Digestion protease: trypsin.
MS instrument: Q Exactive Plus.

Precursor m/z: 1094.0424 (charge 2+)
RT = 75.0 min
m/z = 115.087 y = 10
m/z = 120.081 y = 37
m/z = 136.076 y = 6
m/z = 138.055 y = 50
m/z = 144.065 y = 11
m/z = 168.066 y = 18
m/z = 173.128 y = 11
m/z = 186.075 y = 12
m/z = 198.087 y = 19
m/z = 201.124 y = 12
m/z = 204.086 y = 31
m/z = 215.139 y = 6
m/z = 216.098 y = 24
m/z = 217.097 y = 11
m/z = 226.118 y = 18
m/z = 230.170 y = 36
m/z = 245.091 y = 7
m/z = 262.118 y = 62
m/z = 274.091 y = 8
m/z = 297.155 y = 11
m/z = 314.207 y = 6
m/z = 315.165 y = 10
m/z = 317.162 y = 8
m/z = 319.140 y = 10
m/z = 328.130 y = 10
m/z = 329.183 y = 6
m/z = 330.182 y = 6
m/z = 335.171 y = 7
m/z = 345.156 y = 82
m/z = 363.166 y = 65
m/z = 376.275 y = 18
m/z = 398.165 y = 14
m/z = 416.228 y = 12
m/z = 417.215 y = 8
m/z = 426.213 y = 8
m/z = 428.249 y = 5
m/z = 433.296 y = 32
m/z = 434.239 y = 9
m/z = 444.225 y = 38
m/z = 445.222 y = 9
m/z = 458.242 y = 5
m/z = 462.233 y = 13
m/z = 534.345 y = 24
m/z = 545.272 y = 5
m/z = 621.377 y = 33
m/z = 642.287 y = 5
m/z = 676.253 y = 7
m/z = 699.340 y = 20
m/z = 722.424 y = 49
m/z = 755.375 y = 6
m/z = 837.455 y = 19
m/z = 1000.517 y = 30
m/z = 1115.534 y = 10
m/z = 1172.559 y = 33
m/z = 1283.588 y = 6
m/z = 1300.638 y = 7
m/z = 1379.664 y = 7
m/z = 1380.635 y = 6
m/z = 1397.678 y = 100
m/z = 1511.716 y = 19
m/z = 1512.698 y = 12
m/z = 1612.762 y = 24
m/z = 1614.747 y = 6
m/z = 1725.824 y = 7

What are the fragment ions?
376.275 y1 +K[+229.1629], 433.296 y2 +G, 534.345 y3 +T, 621.377 y4 +S, 722.424 y5 +T, 837.455 y6 +D, 1000.517 y7 +Y, 1115.534 y8 +D, 1172.559 y9 +G, 1397.678 y11 +PQ, 699.340 y11(2+), 1511.716 y12 +N, 1612.762 y13 +T, 262.118 b2 +FN, 363.166 b3 +T, 462.233 b4 +V, 1283.588 y10-NH3, 1379.664 y11-H2O, 1380.635 y11-NH3, 245.091 b2-NH3, 345.156 b3-H2O, 444.225 b4-H2O, 335.171 a3, 434.239 a4, 173.128 internal TV-CO, 198.087 internal NT-H2O, 201.124 internal TV, 215.139 internal IT, 216.098 internal NT, 226.118 internal PQ, 297.155 internal NTV-H2O, 314.207 internal TVI, 315.165 internal NTV, 329.183 internal ITN, 398.165 internal PQGD, 428.249 internal NTVI, 676.253 internal PQGDYD, 120.081 imm. F, 136.076 imm. Y, 230.170 cleaved tag

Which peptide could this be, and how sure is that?
FNTVITNPQGDYDTSTGK[+229.1629], 99%

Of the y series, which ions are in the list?
y1, y2, y3, y4, y5, y6, y7, y8, y9, y11, y12 and y13.

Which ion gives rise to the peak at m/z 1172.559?
m/z 1172.559: y9, the last 9 residues (GDYDTSTGK), charge 1+.

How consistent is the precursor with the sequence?
Computed m/z 1094.0420, giving +0.4 ppm error.

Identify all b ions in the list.
b2, b3 and b4.